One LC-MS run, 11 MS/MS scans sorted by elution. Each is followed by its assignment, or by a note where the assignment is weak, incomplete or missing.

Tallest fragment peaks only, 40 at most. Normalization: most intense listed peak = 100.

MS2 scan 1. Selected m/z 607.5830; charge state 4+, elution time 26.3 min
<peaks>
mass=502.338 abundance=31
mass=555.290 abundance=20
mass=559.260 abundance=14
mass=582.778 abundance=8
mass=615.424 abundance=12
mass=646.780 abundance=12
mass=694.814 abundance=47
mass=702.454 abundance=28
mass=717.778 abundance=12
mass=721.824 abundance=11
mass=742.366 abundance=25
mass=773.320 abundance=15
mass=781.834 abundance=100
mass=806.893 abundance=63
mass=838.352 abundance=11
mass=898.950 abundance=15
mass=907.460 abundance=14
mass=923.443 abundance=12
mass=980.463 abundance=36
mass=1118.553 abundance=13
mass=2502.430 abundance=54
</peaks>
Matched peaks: 502.338 [y4]; 615.424 [y5 +I]; 702.454 [y6 +S]; 742.366 [b13²⁺]; 806.893 [b14²⁺ +E]
ID: LVQHQPTQHPTSEELSIGK[Carbamidomethyl]IK
Certainty: very low
Observed mass: 2426.303 Da

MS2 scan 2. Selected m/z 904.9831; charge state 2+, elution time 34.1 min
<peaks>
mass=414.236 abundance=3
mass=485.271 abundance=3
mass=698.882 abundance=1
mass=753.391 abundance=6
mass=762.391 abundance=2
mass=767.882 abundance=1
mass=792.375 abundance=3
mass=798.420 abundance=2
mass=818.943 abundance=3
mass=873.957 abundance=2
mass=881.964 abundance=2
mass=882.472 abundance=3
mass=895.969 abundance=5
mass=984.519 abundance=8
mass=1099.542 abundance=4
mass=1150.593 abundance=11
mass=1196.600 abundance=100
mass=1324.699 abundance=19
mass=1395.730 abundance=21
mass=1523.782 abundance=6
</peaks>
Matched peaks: 798.420 [y6]; 984.519 [y8 +SV]; 1099.542 [y9 +D]; 1196.600 [y10 +P]; 1324.699 [y11 +K]; 1395.730 [y12 +A]; 1523.782 [y13 +Q]; 762.391 [y13²⁺]; 818.943 [y14²⁺ +I]; 414.236 [b4]; 485.271 [b5 +A]; 753.391 [y13-H2O²⁺]; 895.969 [precursor-H2O²⁺]
ID: TAIQAKPDSVYFVVS[Formyl]R
Certainty: moderate
Runners-up: TAIQAKPDS[Formyl]VYFVVSR - very low
Observed mass: 1807.952 Da

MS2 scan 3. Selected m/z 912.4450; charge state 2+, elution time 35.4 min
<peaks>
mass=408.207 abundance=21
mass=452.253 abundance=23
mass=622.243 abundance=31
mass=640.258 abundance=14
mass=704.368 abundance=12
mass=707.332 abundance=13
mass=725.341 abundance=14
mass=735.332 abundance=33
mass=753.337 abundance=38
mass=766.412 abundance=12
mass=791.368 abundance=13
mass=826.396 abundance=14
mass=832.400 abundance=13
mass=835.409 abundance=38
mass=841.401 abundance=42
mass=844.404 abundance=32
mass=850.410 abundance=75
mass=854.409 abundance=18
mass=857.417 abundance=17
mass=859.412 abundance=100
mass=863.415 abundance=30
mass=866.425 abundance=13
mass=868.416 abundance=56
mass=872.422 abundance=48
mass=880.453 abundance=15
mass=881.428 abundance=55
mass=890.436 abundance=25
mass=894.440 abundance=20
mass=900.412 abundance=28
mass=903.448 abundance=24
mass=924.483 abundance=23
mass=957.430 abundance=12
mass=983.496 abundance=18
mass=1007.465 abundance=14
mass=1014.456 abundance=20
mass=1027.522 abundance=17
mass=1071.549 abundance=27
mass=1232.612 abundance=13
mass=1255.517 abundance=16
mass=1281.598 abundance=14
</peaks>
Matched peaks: 452.253 [y4]; 766.412 [y8]; 924.483 [y10 +GT]; 1071.549 [y11 +F]; 640.258 [b6]; 753.337 [b7 +I]; 900.412 [b8 +F]; 957.430 [b9 +G]; 622.243 [b6-H2O]; 735.332 [b7-H2O]; 725.341 [a7]; 903.448 [precursor-H2O²⁺]
ID: SKVEDGIFGTSGGIGFTK with an aluminium ion in place of three protons (+23.958 Da) (unlocalised)
Certainty: low
Observed mass: 1822.875 Da

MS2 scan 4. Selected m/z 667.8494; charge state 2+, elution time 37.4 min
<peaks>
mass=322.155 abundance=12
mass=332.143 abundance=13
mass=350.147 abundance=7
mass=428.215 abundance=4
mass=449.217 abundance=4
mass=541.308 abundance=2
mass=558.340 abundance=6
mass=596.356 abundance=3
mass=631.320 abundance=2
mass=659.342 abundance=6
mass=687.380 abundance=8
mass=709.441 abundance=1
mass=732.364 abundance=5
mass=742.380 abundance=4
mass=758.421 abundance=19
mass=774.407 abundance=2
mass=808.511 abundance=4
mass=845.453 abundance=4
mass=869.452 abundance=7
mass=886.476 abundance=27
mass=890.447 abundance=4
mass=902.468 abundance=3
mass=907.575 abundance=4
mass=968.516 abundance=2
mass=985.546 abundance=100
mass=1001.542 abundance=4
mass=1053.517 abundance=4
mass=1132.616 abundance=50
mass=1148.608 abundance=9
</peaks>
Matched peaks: 558.340 [y5]; 687.380 [y6 +E]; 758.421 [y7 +A]; 886.476 [y8 +Q]; 985.546 [y9 +V]; 1132.616 [y10 +F]; 350.147 [b2 +W[Oxidation]F]; 449.217 [b3 +V]; 890.447 [b7]; 541.308 [y5-NH3]; 869.452 [y8-NH3]; 968.516 [y9-NH3]; 332.143 [b2-H2O]; 322.155 [a2]; 659.342 [precursor-NH3²⁺]; 428.215 [internal VQAE]
ID: W[Oxidation]FVQAELVNGR
Certainty: moderate
Observed mass: 1333.684 Da

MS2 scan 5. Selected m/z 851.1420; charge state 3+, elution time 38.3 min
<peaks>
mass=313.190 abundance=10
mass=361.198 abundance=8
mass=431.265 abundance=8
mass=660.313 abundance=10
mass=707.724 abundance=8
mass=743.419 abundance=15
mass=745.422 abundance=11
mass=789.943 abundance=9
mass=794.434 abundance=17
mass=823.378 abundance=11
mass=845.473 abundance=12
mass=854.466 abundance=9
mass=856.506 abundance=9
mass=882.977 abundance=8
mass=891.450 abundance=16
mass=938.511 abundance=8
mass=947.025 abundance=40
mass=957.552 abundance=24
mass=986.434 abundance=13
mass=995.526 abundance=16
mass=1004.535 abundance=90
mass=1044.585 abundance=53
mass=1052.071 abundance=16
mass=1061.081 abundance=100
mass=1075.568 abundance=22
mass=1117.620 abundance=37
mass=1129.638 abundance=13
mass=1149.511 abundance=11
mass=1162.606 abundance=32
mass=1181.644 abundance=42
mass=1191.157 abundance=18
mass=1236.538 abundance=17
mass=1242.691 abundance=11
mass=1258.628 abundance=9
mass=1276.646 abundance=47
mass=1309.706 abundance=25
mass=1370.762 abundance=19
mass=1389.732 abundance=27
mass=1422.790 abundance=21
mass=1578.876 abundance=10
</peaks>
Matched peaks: 743.419 [y7]; 856.506 [y8 +I]; 957.552 [y9 +T]; 1044.585 [y10 +S]; 1181.644 [y11 +H]; 1309.706 [y12 +Q]; 1422.790 [y13 +I]; 1578.876 [y15 +GV]; 789.943 [y15²⁺]; 854.466 [y16²⁺ +E]; 947.025 [y17²⁺ +K[Carbamidomethyl]]; 1004.535 [y18²⁺ +D]; 1061.081 [y19²⁺ +I]; 1117.620 [y20²⁺ +I]; 1191.157 [y21²⁺ +F]; 794.434 [y21³⁺]; 431.265 [b4]; 1129.638 [b10]; 1370.762 [b12 +IQ]; 938.511 [y17-NH3²⁺]; 995.526 [y18-H2O²⁺]; 1052.071 [y19-H2O²⁺]; 745.422 [b13-H2O²⁺]; 845.473 [precursor-NH3³⁺]
ID: GLFIIDK[Carbamidomethyl]EGVIQHSTINNLGIGR
Certainty: moderate
Runners-up: GLFIIDKE[Carbamidomethyl]GVIQHSTINNLGIGR - very low
Observed mass: 2550.404 Da

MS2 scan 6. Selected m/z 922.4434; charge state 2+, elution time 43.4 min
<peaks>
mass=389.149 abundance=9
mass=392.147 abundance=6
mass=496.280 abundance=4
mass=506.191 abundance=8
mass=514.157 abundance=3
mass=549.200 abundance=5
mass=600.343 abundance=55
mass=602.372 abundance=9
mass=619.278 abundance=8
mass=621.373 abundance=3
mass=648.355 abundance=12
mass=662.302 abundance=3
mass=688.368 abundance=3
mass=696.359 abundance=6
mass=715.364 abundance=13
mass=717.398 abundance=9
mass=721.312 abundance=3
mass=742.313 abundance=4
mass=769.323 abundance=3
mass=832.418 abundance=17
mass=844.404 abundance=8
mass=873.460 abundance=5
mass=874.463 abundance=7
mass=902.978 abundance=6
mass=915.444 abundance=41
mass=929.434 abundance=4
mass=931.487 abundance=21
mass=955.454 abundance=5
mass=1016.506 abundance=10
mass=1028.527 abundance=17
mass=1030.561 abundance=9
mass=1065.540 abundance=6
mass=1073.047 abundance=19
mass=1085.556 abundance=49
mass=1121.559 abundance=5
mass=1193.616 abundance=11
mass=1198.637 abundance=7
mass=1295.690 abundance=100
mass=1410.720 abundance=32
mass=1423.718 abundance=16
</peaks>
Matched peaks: 600.343 [y5]; 715.364 [y6 +D]; 844.404 [y7 +E]; 915.444 [y8 +A]; 1028.527 [y9 +L]; 1085.556 [y10 +G]; 1198.637 [y11 +L]; 1295.690 [y12 +P]; 648.355 [y12²⁺]; 1410.720 [y13 +D]; 549.200 [b5]; 929.434 [b9]; 742.313 [b7-NH3]
ID: DNGFDPLGLAEDPENLK
Certainty: very high
Share of listed intensity explained: 62%; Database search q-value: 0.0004; Protein: Chlorophyll a-b binding protein 4, chloroplastic (LHCA4, P27521); Observed mass: 1842.872 Da; Termini: one end was not made by the enzyme

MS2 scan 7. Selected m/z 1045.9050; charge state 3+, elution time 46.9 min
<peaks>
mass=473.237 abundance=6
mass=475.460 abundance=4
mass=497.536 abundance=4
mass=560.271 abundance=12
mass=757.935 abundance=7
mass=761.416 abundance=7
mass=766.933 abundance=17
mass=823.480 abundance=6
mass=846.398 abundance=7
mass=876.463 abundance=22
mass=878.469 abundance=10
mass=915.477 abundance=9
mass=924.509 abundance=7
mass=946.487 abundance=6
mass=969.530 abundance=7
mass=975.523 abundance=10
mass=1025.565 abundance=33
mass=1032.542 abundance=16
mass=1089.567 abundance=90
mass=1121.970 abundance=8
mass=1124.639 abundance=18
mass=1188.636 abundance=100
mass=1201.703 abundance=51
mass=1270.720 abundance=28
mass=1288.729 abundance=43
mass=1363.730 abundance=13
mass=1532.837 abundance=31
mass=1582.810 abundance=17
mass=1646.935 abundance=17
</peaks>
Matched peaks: 761.416 [y7]; 876.463 [y8 +D]; 1032.542 [y10 +GV]; 1089.567 [y11 +G]; 1188.636 [y12 +V]; 878.469 [b9]; 975.523 [b10 +P]; 1201.703 [b12 +LI]; 1288.729 [b13 +S]; 1532.837 [b15 +PF]; 766.933 [b15²⁺]; 823.480 [b16²⁺ +I]; 924.509 [b18²⁺ +DS]; 1025.565 [y11-CH4SO]; 1124.639 [y12-CH4SO]; 1270.720 [b13-H2O]; 757.935 [b15-H2O²⁺]; 915.477 [b18-H2O²⁺]; 560.271 [internal PFIDS]
ID: VAGGLTLEHPLISPFIDSVVGGVDTVM[Oxidation]GLPK selected as M+1
Certainty: moderate
Runners-up: VAGGLTLEHPLISPFIDSVVGGVDTVMGLP[Oxidation]K selected as M+1 - very low
Observed mass: 3134.693 Da (M+1 peak)

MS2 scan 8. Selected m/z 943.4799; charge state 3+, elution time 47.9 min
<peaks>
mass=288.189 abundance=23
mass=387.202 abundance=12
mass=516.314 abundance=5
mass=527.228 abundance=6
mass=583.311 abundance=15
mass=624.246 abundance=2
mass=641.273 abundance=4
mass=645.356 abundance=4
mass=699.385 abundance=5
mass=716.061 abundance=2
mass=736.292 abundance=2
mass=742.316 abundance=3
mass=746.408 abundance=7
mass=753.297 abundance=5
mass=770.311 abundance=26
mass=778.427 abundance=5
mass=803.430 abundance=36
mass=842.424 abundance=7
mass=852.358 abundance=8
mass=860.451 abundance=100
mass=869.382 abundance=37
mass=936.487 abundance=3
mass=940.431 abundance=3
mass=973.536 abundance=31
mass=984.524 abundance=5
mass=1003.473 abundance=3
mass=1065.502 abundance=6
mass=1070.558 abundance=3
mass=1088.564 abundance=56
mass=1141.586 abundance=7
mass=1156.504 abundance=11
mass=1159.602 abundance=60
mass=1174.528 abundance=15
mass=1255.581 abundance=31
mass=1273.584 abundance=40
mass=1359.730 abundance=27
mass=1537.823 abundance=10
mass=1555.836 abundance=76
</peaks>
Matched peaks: 516.314 [y4]; 645.356 [y5 +E]; 746.408 [y6 +T]; 803.430 [y7 +G]; 860.451 [y8 +G]; 973.536 [y9 +L]; 1088.564 [y10 +D]; 1159.602 [y11 +A]; 1359.730 [y13 +SI]; 1555.836 [y15 +PV]; 778.427 [y15²⁺]; 1174.528 [b10]; 1273.584 [b11 +V]; 1070.558 [y10-H2O]; 1141.586 [y11-H2O]; 1537.823 [y15-H2O]; 387.202 [b4-H2O]; 1156.504 [b10-H2O]; 1255.581 [b11-H2O]; 527.228 [internal PQDW]; 583.311 [internal PVSIAD]; 641.273 [internal PQDWN]; 770.311 [internal PQDWNE]
ID: AFSVPQDWNEVPVSIADLGGTEIDLR
Certainty: high
Share of listed intensity explained: 84%; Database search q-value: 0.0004; Observed mass: 2827.418 Da; Termini: one end was not made by the enzyme

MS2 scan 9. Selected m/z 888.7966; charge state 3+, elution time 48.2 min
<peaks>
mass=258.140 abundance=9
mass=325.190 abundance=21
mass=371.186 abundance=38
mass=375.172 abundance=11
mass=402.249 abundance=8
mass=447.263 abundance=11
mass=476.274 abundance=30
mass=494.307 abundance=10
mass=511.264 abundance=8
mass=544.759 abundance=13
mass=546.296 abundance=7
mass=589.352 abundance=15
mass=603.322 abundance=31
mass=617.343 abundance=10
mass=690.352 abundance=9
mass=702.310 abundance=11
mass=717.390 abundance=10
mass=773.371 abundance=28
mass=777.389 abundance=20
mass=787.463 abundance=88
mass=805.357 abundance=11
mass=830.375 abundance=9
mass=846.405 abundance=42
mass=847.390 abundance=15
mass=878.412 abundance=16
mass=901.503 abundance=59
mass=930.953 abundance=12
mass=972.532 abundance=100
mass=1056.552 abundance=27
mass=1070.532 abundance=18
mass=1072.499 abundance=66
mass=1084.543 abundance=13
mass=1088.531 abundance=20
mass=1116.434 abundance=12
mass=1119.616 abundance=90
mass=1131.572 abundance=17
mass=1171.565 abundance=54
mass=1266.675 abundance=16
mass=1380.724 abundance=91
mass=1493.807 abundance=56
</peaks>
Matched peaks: 476.274 [y4]; 589.352 [y5 +I]; 787.463 [y7 +PT]; 901.503 [y8 +N]; 972.532 [y9 +A]; 1119.616 [y10 +F]; 1266.675 [y11 +F]; 1380.724 [y12 +N]; 1493.807 [y13 +L]; 847.390 [b7]; 1072.499 [b9 +PQ]; 1171.565 [b10 +V]; 325.190 [internal PQV]
ID: LEQVFS[Formyl]DPQVLNFFANPTITVEK
Certainty: moderate
Observed mass: 2663.368 Da

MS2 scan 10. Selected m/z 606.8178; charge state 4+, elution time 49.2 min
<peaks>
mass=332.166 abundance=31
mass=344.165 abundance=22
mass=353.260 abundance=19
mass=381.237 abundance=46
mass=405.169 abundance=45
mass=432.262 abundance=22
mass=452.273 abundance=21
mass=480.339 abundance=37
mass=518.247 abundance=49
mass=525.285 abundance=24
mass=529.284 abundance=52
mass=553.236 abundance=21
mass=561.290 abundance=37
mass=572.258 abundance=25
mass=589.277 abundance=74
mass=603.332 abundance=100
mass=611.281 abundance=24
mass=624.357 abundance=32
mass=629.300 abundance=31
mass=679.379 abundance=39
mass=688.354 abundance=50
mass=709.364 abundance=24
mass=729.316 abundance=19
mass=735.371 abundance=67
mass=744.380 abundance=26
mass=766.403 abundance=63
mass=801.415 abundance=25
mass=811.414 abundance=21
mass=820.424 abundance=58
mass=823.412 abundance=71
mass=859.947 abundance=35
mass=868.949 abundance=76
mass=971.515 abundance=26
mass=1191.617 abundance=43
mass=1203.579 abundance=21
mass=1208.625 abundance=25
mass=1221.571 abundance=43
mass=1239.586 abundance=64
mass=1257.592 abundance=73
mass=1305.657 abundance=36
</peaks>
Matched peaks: 432.262 [y3 +WVK]; 603.332 [y5 +GN]; 766.403 [y6 +Y]; 823.412 [y7 +G]; 1257.592 [y11]; 629.300 [y11²⁺]; 735.371 [y13²⁺ +LV]; 820.424 [y15²⁺ +GI]; 868.949 [y16²⁺ +P]; 518.247 [b4]; 589.277 [b5 +A]; 688.354 [b6 +V]; 529.284 [y4-NH3]; 572.258 [y10-NH3²⁺]; 1239.586 [y11-H2O]; 811.414 [y15-H2O²⁺]; 859.947 [y16-H2O²⁺]; 525.285 [b5-CH4SO]; 624.357 [b6-CH4SO]; 561.290 [a5]; 332.166 [internal AM[Oxidation]L]
ID: WAM[Oxidation]LAVPGILVPEALGYGNWVK, carrying an aluminium ion in place of three protons (+23.958 Da) at an undetermined site
Certainty: very low
Runners-up: W[Oxidation]AMLAVPGILVPEALGYGNWVK + an aluminium ion in place of three protons (+23.958 Da) (site open) - very low
Observed mass: 2423.242 Da

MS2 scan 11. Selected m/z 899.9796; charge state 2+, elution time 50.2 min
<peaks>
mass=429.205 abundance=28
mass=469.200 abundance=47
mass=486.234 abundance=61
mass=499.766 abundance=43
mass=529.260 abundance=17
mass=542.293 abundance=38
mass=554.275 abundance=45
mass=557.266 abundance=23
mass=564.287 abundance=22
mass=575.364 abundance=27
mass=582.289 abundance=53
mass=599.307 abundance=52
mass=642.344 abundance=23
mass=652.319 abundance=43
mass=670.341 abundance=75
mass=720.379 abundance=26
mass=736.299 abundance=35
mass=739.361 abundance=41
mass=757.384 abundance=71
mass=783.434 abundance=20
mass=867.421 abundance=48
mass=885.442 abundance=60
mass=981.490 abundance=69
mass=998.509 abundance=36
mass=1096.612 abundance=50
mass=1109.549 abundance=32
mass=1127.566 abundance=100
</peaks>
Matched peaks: 599.307 [b5]; 670.341 [b6 +A]; 757.384 [b7 +S]; 885.442 [b8 +Q]; 998.509 [b9 +L]; 1127.566 [b10 +E]; 542.293 [y5-NH3]; 783.434 [y7-H2O]; 469.200 [b4-NH3]; 582.289 [b5-NH3]; 652.319 [b6-H2O]; 739.361 [b7-H2O]; 867.421 [b8-H2O]; 981.490 [b9-NH3]; 1109.549 [b10-H2O]
ID: QLEDIASQLELGEIQL
Certainty: high
Share of listed intensity explained: 66%; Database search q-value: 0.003; Protein: ATP synthase subunit delta, chloroplastic (ATPD, Q9SSS9); Observed mass: 1797.945 Da; Termini: one end was not made by the enzyme

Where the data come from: Organism(s): Arabidopsis thaliana. Sample details: strain: Col-0; time: 2.5 weeks growth; medium: soil, 16 hour photoperiod. Proteins were cut into peptides with trypsin. Spectra were acquired on Q Exactive.